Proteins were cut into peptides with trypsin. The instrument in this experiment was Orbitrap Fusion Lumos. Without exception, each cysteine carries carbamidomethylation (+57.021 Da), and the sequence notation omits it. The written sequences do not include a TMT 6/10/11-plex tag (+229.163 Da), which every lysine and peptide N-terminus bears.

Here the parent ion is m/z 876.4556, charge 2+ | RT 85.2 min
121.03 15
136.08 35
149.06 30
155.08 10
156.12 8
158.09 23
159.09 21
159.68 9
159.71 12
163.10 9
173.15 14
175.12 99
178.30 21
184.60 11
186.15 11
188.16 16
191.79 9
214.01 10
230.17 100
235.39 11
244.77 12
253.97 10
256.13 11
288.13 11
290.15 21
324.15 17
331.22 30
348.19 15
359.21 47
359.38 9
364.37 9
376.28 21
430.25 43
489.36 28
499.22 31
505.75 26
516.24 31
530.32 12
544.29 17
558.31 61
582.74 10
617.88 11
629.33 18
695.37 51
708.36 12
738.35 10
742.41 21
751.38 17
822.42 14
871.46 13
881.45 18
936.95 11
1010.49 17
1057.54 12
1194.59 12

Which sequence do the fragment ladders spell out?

In neutral form, the 2+ precursor at m/z 876.4556 has a mass of 1750.897 Da.

y series, reading in from the C-terminus, initial value water plus a proton (19.018):
y1 175.12: +156.10 = R
y2 290.15: +115.03 = D
y4 516.24: +226.09 = possibly E + P
y5 629.33: +113.09 = L/I
y6 742.41: +113.08 = L/I
y7 871.46: +129.05 = E
y8 1057.54: +186.08 = W
y9 1194.59: +137.05 = H
What remains between the final y ion and the whole peptide (MH+)? 557.31 = a gap, not read here

Starting from a proton (1.007), the b series reads from the N-terminus:
b1 359.21: +358.20 = E with the terminal +229.16
b2 430.25: +71.04 = A
b3 558.31: +128.06 = Q
b4 695.37: +137.06 = H
b5 881.45: +186.08 = W
b6 1010.49: +129.04 = E

Combined: EAQHWELL<226.09>DR. These steps give only the mass of each gap. Each L may be isoleucine.

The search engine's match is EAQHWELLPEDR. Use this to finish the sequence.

- PE: calculated 226.095, observed 226.09
Whole peptide: calculated 1750.884 Da, measured 1750.897.

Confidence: 0.99
Explained peaks:
* 230.17 = intact tag
* 175.12 = y1
* 558.31 = b3
* 695.37 = b4
* 359.21 = b1
* 430.25 = b2
* 516.24 = y4
* 499.22 = y4-NH3
* 331.22 = a1
* 505.75 = b6 2+
* 158.09 = y1-NH3
* 290.15 = y2
* 159.09 = imm. W
* 742.41 = y6
* 881.45 = b5
* 629.33 = y5
* 324.15 = int. HW
* 1010.49 = b6
* 871.46 = y7
* 1057.54 = y8
* 530.32 = a3
* 1194.59 = y9